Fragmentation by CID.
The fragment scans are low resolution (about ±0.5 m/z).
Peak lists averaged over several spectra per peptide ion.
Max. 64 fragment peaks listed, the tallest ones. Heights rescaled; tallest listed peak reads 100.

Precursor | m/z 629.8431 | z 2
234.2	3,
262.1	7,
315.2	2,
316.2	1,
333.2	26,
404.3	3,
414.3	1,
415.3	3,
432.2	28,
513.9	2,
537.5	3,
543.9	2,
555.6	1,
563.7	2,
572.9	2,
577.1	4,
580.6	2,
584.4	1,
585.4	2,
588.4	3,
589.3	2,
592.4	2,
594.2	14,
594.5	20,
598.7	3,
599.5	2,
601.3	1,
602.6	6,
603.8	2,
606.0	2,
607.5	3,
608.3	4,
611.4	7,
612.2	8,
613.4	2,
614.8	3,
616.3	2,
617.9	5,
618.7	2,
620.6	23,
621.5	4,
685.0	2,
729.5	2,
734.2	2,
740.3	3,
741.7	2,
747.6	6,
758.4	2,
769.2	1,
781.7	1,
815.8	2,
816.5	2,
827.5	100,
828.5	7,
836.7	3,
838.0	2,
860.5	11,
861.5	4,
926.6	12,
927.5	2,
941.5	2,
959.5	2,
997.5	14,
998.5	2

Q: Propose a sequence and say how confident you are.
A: NFAVPVEVVER, probability 99%

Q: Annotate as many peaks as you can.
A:
| m/z | ion |
|---|---|
| 234.2 | a2 |
| 262.1 | b2 |
| 333.2 | b3 |
| 404.3 | a4 |
| 415.3 | b4-17 |
| 432.2 | b4 |
| 611.4 | b6-17 |
| 620.6 | parent-18^2 |
| 740.3 | b7-17 |
| 827.5 | y7 |
| 926.6 | y8 |
| 927.5 | y8 isotope |
| 997.5 | y9 |
| 998.5 | y9 isotope |

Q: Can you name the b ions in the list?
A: b2, b3 and b4.

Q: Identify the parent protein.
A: Nuclease 1, mitochondrial (pnu1, Q10480), residues 268 to 278.

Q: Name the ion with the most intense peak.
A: The signal at m/z 827.5 is annotated y7: the last 7 residues (PVEVVER), charge 1+.

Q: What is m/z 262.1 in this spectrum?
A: m/z 262.1 is labelled b2, which refers to the first 2 residues (NF), charge 1+.